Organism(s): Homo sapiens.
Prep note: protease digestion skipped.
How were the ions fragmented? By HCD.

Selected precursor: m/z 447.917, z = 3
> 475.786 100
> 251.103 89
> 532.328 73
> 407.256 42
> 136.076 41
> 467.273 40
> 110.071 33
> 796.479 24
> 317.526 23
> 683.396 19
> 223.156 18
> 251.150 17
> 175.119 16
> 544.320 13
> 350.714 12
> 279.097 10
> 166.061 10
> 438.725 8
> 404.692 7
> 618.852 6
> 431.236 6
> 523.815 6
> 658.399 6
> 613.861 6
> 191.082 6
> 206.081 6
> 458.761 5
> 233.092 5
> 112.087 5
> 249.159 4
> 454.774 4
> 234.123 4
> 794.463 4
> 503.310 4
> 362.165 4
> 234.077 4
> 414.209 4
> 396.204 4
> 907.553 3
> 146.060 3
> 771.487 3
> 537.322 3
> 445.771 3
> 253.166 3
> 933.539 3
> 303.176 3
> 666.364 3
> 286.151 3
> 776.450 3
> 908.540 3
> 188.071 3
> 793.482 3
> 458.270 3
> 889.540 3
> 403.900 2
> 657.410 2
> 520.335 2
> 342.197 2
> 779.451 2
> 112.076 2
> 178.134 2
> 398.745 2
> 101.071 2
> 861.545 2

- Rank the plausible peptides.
  DYIHIRIQQR
Confidence: very high, 99%
Runners-up: n/a

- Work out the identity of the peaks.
  101.07 -> immonium Q, 110.07 -> immonium H, 112.09 -> immonium R-NH3, 136.08 -> immonium Y, 175.12 -> y1, 223.16 -> int. IH-CO, 251.10 -> a2, 251.15 -> int. IH, 279.10 -> b2, 286.15 -> y2-NH3, 303.18 -> y2, 317.53 -> y7+++, 342.20 -> y5-NH3++, 350.71 -> y5++, 398.75 -> y6-NH3++, 407.26 -> y6++, 414.21 -> y3-NH3, 431.24 -> y3, 467.27 -> y7-NH3++, 475.79 -> y7++, 520.34 -> int. IHIR, 523.82 -> y8-NH3++, 532.33 -> y8++, 544.32 -> y4, 613.86 -> y9++, 683.40 -> y5-NH3, 796.48 -> y6-NH3, 933.54 -> y7-NH3